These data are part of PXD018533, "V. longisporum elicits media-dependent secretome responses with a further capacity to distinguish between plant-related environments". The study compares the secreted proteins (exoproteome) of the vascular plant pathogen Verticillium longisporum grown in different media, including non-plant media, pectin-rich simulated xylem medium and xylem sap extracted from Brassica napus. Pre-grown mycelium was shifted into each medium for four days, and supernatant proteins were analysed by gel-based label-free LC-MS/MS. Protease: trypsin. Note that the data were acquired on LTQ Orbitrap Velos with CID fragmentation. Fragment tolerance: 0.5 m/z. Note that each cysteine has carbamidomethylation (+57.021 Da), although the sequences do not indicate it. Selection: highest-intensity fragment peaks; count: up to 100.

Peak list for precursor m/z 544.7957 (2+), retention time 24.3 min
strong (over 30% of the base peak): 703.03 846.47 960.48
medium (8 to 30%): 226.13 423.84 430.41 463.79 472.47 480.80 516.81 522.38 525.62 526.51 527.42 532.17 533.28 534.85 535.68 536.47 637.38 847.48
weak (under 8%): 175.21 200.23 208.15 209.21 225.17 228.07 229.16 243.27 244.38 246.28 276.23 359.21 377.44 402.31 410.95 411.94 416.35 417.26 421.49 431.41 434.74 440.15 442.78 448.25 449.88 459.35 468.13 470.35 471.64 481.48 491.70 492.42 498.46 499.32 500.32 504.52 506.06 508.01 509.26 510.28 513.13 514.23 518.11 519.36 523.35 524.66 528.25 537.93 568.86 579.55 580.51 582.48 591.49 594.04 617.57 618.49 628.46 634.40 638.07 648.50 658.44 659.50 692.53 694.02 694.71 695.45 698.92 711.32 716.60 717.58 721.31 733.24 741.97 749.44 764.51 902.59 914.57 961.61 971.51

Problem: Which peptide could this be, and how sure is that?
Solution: KNPGFDAIAR
How sure: very high

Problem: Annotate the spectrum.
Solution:
- y8, 846.47
- y9, 960.48
- y9 2+, 480.80
- p-H2O 2+, 535.68
- y4, 430.41
- y8 isotope, 847.48
- y8 2+, 423.84
- b2-NH3, 226.13
- y7, 749.44
- y9 isotope, 961.61
- b2, 243.27
- y3, 359.21
- b9, 914.57
- y2, 246.28
- y1, 175.21
- y4 isotope, 431.41

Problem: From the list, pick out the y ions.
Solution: y1, y2, y3, y4, y7, y8 and y9.

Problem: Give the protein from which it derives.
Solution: CPAF-like PDZ domain-containing protein (BN1708_005088, A0A0G4M6R3), residues 450 to 459; the same sequence is also encoded elsewhere (other genes: 3).